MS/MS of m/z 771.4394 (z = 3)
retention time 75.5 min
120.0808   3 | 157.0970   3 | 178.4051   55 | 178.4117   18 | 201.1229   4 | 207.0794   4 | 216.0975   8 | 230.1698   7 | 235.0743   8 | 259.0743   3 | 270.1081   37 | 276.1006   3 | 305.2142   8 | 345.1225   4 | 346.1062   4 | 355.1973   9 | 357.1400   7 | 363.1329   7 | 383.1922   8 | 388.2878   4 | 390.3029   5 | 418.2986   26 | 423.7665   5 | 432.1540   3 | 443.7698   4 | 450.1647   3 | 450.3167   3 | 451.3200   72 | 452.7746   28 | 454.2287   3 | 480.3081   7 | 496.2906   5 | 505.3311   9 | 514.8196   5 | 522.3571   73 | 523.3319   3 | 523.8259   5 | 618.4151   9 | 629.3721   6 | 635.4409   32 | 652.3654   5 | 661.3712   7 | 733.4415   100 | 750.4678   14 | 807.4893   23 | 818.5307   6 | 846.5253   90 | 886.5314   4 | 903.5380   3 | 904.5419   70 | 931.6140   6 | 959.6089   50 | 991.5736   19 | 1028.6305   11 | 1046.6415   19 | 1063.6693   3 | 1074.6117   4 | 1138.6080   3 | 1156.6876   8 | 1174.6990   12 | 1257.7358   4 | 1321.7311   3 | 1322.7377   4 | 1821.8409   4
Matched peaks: 201.1229 (int SL), 207.0794 (int M[+15.9949]S-CO), 216.0975 (int SQ), 235.0743 (int M[+15.9949]S), 270.1081 (int PGD), 276.1006 (int QM[+15.9949]), 305.2142 (whole tag), 345.1225 (int SQM[+15.9949]-H2O), 357.1400 (int SPGD), 363.1329 (int SQM[+15.9949]), 383.1922 (int PGDL), 390.3029 (a1), 418.2986 (b1), 443.7698 (y6-H2O(2+)), 450.1647 (int SQM[+15.9949]S), 451.3200 (y1), 452.7746 (y6(2+)), 454.2287 (int PGDLA), 496.2906 (y7(2+)), 505.3311 (b2), 522.3571 (y2), 618.4151 (b3), 635.4409 (y3), 733.4415 (b4), 750.4678 (y4), 807.4893 (y5), 818.5307 (a5), 846.5253 (b5), 886.5314 (y6-H2O), 904.5419 (y6), 931.6140 (a6), 959.6089 (b6), 991.5736 (y7), 1028.6305 (b7-H2O), 1046.6415 (b7), 1074.6117 (y8-CH4SO), 1138.6080 (y8), 1156.6876 (b8-H2O), 1174.6990 (b8), 1257.7358 (b9-CH4SO), 1321.7311 (b9), 1322.7377 (b9 iso1)
Leading candidate: [+304.2071]-LSLDLLSQM[+15.9949]SPGDLAK[+304.2071] (confidence 99%)
Mods: a TMTpro tag on the N-terminus, oxidation on M9 and a TMTpro tag on K16
Molecular formula: C89[13C]14H176N20[15N]4O32S
Theoretical neutral mass: 2311.2954 Da
Error: +0.4 ppm
Bonds covered: 15 of 15
Taxon: Homo sapiens
Neutral mass: 2311.296 Da

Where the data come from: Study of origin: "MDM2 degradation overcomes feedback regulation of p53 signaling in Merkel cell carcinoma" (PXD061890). Source organism: Homo sapiens. The proteins underwent trypsin digestion. Instrument used: Orbitrap Fusion Lumos. Fragmentation used: HCD.